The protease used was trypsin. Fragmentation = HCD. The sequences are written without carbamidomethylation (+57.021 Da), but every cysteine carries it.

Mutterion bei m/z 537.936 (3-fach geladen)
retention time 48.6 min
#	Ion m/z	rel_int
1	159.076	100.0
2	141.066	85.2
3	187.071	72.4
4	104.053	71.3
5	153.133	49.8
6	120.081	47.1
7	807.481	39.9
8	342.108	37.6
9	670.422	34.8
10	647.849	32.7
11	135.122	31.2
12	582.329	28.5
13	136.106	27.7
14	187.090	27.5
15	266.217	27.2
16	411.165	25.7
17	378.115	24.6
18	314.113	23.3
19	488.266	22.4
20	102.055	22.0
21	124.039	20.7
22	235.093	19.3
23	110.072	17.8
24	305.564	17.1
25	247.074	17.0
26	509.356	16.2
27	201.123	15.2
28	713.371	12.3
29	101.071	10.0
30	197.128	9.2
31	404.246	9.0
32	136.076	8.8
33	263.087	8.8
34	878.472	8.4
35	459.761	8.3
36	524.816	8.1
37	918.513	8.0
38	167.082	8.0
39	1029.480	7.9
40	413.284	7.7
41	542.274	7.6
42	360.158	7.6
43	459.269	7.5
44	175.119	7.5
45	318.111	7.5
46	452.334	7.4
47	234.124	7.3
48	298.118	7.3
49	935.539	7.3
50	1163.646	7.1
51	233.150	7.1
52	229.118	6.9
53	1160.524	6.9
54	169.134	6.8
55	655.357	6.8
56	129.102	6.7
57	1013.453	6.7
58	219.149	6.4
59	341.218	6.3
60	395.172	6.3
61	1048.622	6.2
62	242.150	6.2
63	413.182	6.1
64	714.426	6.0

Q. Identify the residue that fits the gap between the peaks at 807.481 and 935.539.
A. The gap equals 128.058 and corresponds to glutamine (Q), which has a residue mass of 128.059.

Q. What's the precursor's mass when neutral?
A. The neutral mass is 1610.786 Da, from (m/z − 1.00728) × 3.

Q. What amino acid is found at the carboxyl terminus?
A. Lysine, K.

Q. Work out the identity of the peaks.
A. 153.133 -> y1, 266.217 -> y2, 413.284 -> y3, 670.422 -> y6, 807.481 -> y7, 404.246 -> y7^2+, 935.539 -> y8, 1048.622 -> y9, 524.816 -> y9^2+, 1163.646 -> y10, 582.329 -> y10^2+, 647.849 -> y11^2+, 713.371 -> y12^2+, 187.071 -> b2, 318.111 -> b3, 135.122 -> y1-H2O, 136.106 -> y1-NH3, 918.513 -> y8-NH3, 459.269 -> y8-H2O^2+, 459.761 -> y8-NH3^2+, 159.076 -> a2, 201.123 -> int SL, 229.118 -> int DL, 235.093 -> int MM-CO, 242.150 -> int LQ, 247.074 -> int MD, 263.087 -> int MM, 360.158 -> int MDL, 378.115 -> int MMD, 101.071 -> imm. Q, 102.055 -> imm. E, 104.053 -> imm. M, 110.072 -> imm. H, 120.081 -> imm. F

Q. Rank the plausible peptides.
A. GEMMDLQHGSLFLK(+6) - 99%